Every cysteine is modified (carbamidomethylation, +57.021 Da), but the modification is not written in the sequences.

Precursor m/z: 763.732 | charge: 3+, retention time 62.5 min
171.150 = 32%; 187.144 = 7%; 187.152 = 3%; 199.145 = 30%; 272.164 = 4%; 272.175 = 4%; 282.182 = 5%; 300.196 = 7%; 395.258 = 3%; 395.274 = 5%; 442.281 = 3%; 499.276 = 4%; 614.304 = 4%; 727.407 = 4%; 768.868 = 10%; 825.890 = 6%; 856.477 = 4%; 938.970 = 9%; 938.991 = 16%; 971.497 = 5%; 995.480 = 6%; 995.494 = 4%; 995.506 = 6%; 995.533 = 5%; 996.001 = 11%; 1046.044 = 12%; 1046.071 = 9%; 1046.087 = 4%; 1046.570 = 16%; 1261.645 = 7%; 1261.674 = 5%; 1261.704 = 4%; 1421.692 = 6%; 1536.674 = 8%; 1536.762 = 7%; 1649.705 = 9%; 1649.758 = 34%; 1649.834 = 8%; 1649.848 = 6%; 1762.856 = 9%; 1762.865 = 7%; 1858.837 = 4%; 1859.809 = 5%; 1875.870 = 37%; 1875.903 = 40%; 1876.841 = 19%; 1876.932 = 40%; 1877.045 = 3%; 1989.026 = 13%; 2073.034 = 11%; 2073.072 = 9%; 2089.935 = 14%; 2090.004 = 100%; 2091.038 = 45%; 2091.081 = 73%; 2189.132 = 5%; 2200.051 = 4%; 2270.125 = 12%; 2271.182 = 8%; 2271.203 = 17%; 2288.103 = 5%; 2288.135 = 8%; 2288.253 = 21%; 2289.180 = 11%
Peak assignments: no assignments
Candidate: unidentified
Observed mass: 2288.174 Da

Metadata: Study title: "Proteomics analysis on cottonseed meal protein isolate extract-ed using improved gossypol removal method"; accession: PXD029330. Sampled organism(s): Gossypium hirsutum. Alkaline protein extraction and acid precipitation, then 0.34 M phosphoric acid in 95% ethanol gossypol removal. Filter-based trypsin digestion. Nano-LC C18, 75 min gradient, TripleTOF 6600 data-dependent acquisition, top 30 precursors. Sample conditions: material: cottonseed meal protein isolate; treatment: gossypol removal (phosphoric acid in ethanol). Proteins were subjected to digestion with trypsin. Acquired on TripleTOF 6600.